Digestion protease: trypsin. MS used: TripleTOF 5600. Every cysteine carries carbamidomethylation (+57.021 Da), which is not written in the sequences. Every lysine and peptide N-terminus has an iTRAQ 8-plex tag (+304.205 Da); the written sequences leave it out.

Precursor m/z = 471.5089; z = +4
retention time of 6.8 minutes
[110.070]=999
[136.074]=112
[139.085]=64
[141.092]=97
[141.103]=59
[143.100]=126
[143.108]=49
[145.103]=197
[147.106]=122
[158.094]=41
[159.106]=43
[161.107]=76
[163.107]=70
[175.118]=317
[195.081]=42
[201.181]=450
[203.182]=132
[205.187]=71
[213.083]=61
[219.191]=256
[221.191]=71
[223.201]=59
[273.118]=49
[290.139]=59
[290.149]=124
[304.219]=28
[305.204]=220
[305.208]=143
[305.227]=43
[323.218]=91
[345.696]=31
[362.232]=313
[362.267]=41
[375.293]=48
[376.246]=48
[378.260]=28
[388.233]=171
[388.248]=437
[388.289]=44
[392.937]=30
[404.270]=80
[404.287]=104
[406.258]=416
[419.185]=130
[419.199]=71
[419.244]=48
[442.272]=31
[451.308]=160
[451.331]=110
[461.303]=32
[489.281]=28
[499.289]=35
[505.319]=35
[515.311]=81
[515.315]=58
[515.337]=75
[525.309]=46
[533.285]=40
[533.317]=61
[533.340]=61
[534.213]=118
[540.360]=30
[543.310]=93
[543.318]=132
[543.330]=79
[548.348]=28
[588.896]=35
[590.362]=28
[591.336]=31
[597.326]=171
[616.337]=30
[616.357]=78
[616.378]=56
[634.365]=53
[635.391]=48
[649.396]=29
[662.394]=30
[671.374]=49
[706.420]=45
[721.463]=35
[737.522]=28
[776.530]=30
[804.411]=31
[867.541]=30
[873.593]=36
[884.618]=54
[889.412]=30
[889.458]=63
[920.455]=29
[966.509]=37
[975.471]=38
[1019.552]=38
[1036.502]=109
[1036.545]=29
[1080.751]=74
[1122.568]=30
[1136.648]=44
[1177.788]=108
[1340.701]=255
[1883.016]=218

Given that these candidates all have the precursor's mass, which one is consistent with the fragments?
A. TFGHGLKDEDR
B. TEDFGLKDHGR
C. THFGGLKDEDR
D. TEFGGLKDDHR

C. The counts of b and y ions that match are 6 for A, 3 for B, 10 for C and 2 for D.

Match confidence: confident
Explained peaks:
y1+ +R 175.118
y2+ +D 290.149
y3+ +E 419.185
y4+ +D 534.213
y5+ +K 966.509
y8++ +GGL 597.326
y9+ +F 1340.701
b1+ +T 406.258
b2+ +H 543.318
b3++ +F 345.696
y1-NH3+ 158.094
y2-NH3+ 273.118
b2-H2O+ 525.309
a1+ 378.260
a2+ 515.315
a3+ 662.394
precursor+ 1883.016
imm. H 110.070
intact tag 305.208